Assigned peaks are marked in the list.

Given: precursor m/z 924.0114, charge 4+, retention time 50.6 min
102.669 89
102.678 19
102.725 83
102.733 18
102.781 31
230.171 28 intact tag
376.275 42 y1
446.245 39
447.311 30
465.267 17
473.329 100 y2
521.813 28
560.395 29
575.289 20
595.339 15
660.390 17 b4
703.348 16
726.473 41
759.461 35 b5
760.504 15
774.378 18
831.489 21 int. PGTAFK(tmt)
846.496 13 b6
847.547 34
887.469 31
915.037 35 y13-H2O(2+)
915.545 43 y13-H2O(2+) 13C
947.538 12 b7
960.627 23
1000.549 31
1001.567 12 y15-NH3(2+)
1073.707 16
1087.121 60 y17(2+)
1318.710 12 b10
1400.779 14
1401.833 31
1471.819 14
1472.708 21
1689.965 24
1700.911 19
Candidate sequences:
1) (tmt)-YPVAVSTLEEMAPGTAFK(tmt)PVIGDSSVDPK(tmt)	0.90
Modifications: a TMT 6/10/11-plex tag on the N-terminus, a TMT 6/10/11-plex tag on K18 and a TMT 6/10/11-plex tag on K29 | Mass error: +4.7 ppm | Intensity explained: 36% | Bond coverage: 8 of 28 | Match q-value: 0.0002 | Protein match: 2-oxoadipate dehydrogenase complex component E1 (Dhtkd1, Q4KLP0) | Order taken from the database: Y1-A4, L8-E10, M11-A12, P13-D27

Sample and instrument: Biological source: Rattus norvegicus. Recorded for this sample: material: adenohypophysis; multiplexed conditions: negative control and GnRH (gonadorelin) treated. Proteins were digested with trypsin. For these measurements the instrument was Q Exactive HF and fragmentation was done by HCD.